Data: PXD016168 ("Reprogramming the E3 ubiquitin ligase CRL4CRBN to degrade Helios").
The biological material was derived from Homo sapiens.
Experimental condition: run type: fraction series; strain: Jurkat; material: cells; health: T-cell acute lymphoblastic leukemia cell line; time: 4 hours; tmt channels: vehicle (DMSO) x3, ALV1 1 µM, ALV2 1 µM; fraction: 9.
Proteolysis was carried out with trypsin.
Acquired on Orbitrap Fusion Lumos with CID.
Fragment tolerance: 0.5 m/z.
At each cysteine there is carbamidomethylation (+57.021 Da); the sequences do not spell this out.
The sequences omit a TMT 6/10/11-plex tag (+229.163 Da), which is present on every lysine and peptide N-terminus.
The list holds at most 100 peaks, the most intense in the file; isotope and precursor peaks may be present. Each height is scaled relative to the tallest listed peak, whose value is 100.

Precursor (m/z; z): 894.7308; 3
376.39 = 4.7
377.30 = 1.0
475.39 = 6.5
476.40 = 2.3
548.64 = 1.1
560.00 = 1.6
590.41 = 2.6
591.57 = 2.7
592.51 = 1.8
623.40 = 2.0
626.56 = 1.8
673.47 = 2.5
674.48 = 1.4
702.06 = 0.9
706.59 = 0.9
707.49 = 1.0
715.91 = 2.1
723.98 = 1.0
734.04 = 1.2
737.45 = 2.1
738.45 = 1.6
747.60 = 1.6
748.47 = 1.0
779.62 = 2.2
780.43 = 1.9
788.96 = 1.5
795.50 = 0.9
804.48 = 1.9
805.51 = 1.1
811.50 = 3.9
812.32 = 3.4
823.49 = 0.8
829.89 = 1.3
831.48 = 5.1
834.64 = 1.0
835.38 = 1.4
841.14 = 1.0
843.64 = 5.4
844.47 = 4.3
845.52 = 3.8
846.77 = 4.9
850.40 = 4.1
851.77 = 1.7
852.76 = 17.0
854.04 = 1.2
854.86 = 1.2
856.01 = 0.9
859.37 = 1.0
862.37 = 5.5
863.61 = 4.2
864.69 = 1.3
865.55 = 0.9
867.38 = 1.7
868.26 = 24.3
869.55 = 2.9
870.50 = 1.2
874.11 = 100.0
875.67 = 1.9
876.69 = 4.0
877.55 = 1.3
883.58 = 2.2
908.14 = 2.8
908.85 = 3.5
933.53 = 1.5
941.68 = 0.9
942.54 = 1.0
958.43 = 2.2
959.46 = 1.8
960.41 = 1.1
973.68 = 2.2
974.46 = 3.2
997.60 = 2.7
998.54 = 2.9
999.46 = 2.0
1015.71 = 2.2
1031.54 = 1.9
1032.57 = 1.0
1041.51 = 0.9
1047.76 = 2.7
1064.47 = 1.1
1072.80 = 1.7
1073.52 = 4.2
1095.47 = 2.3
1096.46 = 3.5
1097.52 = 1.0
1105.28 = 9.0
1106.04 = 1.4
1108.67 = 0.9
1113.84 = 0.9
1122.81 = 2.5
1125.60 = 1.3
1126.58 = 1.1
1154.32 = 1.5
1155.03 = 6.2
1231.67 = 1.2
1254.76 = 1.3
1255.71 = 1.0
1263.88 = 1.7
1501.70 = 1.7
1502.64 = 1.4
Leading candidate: TYEGMM[Oxidation]HSSCQQEMM[Oxidation]DVK 70% or TYEGM[Oxidation]MHSSCQQEMM[Oxidation]DVK 20%
Neutral mass: 2681.171 Da
Peaks accounted for, taking the likeliest candidate: y_1 (376.39), y_2 (475.39), y_3 (590.41), y_4 (737.45), y_5 (868.26), y_6 (997.60), b_3 (623.40), b_5 (811.50), b_6 (958.43), b_11++ (779.62), b_12++ (843.64), b_13++ (908.14), b_14++ (973.68), y_1 M+1 (377.30)